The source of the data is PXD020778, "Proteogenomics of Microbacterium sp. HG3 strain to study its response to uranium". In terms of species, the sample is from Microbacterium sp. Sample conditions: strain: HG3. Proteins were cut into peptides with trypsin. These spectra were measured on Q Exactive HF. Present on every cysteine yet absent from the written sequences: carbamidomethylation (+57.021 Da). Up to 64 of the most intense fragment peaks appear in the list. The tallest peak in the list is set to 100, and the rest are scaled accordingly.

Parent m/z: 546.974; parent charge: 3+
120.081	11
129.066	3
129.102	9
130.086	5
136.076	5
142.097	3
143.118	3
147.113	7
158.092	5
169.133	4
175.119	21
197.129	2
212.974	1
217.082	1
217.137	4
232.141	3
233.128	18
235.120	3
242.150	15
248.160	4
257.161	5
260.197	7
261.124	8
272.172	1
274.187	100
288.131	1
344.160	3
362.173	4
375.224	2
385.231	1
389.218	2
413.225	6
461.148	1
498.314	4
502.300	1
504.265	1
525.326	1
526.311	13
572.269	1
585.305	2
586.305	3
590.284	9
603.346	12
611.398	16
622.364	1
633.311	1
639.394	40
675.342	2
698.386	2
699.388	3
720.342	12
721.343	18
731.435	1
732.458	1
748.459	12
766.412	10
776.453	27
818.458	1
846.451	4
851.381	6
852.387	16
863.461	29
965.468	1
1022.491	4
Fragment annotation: imm. Y = 136.076, y1-17 = 158.092, y1 = 175.119, int. PY-28 = 233.128, int. HP = 235.120, y2-17 = 257.161, int. PY = 261.124, y2 = 274.187, int. PYT-18 = 344.160, int. PYT = 362.173, a4 = 385.231, y3 = 389.218, b4 = 413.225, a5 = 498.314, y4 = 502.300, b5 = 526.311, int. PYTLD = 590.284, y5 = 603.346, a6 = 611.398, b6-17 = 622.364, b6 = 639.394, a7 = 748.459, y6 = 766.412, b7 = 776.453, y7 = 863.461
Candidate sequences:
1. RANAILHPYTLDVR (99%)
Mods: none
Molecular formula: C73H119N23O20
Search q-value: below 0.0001
Measured neutral mass: 1637.900 Da
Likely also present: AGLMSEEDLK, charge 2, m/z 546.77; its peaks: b2 = 129.066, y1 = 147.113, b3 = 242.150, y2 = 260.197, y3 = 375.224, y4 = 504.265, y5 = 633.311, y6 = 720.342, y7 = 851.381